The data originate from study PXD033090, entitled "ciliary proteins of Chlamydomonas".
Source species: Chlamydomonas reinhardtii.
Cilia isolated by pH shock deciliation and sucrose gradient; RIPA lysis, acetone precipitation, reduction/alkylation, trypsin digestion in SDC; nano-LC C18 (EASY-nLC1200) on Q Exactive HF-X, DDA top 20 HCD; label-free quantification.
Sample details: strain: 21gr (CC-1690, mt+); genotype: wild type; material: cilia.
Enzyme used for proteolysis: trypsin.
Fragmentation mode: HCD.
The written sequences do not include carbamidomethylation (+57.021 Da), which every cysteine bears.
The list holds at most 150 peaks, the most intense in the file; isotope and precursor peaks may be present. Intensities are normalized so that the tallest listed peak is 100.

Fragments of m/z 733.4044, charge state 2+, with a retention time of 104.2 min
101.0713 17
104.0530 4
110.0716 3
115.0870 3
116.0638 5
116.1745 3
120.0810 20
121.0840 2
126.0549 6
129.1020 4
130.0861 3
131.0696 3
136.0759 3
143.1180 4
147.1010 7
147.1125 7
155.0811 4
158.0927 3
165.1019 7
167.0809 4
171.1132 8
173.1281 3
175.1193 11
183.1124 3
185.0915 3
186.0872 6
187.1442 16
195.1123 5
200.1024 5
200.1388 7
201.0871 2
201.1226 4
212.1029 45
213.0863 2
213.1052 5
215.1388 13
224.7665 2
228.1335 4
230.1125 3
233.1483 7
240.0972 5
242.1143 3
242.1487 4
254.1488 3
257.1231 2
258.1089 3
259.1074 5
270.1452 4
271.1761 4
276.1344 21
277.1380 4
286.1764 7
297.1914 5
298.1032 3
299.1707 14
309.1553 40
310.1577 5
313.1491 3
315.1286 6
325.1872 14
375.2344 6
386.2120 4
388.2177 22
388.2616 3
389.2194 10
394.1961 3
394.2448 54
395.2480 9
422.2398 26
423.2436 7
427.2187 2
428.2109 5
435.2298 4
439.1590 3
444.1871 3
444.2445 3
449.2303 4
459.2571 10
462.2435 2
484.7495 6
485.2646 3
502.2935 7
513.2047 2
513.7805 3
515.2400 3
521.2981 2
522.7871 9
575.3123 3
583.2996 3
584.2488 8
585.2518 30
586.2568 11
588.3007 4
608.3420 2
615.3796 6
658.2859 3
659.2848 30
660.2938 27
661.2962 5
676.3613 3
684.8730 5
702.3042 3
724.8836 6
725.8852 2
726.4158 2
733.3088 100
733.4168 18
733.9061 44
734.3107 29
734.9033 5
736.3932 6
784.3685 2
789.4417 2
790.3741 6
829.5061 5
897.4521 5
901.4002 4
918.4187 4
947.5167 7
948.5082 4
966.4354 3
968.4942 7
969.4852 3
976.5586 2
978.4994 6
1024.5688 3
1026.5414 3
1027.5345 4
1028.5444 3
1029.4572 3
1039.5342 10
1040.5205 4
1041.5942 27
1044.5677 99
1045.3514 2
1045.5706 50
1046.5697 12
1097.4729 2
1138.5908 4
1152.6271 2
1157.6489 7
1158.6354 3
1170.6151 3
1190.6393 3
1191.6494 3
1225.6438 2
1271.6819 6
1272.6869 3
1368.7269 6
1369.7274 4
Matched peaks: {"158.0927": "y1-NH3", "175.1193": "y1", "195.1123": "b2", "271.1761": "y2-NH3", "286.1764": "int LTA", "309.1553": "b3", "310.1577": "b3 isotope", "325.1872": "int PNI", "375.2344": "y3", "394.2448": "a4", "395.2480": "a4 isotope", "422.2398": "b4", "423.2436": "b4 isotope", "513.7805": "y10-H2O++", "522.7871": "y10++", "575.3123": "y5", "676.3613": "y6", "684.8730": "y13++", "724.8836": "parent-NH3++", "789.4417": "y7", "947.5167": "y9", "1027.5345": "y10-NH3", "1028.5444": "y10-NH3 isotope", "1044.5677": "y10", "1045.5706": "y10 isotope", "1046.5697": "y10 2nd isotope", "1157.6489": "y11", "1271.6819": "y12", "1272.6869": "y12 isotope"}
Best candidate: PPNIPGTLTAESLR (confidence 99%)
Modifications: none; Calculated mass: 1464.7936 Da; Error: +0.4 ppm; Explained intensity: 31%; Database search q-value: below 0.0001; Source protein: MORN repeat-containing protein 3 (CHLRE_07g328350v5, A0A2K3DJP7); Organism: Chlamydomonas reinhardtii; Precursor neutral mass: 1464.794 Da
Probable co-eluting peptide: FQLVNQGAATAAFK, 2+, precursor 733.39. Ions: y1 147.1125, b2 276.1344, b3 389.2194, y6 608.3420, y8 736.3932, y10 978.4994